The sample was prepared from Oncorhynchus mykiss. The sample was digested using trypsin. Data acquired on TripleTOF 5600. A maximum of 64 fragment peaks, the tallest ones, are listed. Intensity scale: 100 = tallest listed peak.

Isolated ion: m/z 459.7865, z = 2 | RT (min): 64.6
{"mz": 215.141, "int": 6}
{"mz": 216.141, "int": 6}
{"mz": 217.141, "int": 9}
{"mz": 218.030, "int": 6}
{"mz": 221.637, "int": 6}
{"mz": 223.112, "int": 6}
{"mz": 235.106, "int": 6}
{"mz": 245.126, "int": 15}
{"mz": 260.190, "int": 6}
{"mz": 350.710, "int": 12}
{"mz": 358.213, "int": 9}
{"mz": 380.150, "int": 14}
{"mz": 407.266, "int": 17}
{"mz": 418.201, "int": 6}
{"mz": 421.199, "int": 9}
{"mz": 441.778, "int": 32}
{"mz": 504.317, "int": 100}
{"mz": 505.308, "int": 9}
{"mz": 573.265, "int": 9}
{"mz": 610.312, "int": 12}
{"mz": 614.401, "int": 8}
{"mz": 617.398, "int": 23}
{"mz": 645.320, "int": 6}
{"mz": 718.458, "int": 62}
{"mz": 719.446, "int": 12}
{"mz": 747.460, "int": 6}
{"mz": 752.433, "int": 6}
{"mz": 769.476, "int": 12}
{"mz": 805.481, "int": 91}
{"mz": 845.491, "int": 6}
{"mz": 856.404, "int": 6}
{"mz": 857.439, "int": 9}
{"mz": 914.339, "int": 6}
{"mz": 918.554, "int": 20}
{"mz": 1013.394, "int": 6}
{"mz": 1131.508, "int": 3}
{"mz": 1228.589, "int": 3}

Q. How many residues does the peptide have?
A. It has 8 residues.

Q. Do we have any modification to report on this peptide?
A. None to report.

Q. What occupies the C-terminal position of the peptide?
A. Lysine, i.e. K.

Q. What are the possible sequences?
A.
#1 LSTLPFLK (prob. 99%)

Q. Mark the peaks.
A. 504.317 = y4, 805.481 = y7, 718.458 = y6, 617.398 = y5, 407.266 = y3, 245.126 = internal PF, 358.213 = internal LPF, 215.141 = internal TL

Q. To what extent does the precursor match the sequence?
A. The calculated m/z comes out at 459.7866, for an error of -0.2 ppm.